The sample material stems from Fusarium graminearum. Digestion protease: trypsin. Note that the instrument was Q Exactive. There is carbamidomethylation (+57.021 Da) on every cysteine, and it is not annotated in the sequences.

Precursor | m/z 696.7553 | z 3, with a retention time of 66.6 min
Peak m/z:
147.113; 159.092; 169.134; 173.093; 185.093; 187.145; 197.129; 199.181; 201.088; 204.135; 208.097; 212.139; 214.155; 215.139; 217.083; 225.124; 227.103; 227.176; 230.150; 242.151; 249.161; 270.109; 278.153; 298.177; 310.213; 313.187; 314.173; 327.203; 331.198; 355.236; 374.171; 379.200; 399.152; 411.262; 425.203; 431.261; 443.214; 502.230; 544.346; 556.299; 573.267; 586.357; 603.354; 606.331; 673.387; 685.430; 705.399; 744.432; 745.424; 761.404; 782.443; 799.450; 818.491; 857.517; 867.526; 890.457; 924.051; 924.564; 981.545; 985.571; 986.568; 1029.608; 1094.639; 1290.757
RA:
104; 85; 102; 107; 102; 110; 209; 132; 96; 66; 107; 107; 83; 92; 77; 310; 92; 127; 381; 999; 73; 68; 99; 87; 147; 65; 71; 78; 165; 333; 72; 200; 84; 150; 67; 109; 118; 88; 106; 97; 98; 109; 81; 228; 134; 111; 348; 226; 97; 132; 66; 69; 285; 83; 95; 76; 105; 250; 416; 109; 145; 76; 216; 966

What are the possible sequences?
IQLITTKPVIYLVNLTMK (firm)

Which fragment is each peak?
b2 242.151, y11 1290.757, y8 981.545, int. TK 230.150, y6 705.399, b3 355.236, b2-NH3 225.124, y7 818.491, y5 606.331, y9 1094.639, int. PV 197.129, y3 379.200, int. TTK 331.198, int. PVI 310.213, int. LI-CO 199.181, int. LI 227.176, int. PVIYLV 685.430, int. IT-CO 187.145, int. TK-H2O 212.139, y16++ 924.051, y1 147.113, int. PV-CO 169.134, y2 278.153, y15++ 867.526, int. IT 215.139, a2 214.155, int. TKP 327.203, int. TTK-H2O 313.187

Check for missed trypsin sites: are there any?
It has none.

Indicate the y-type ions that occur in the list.
y1, y2, y3, y5, y6, y7, y8, y9, y11, y15 and y16.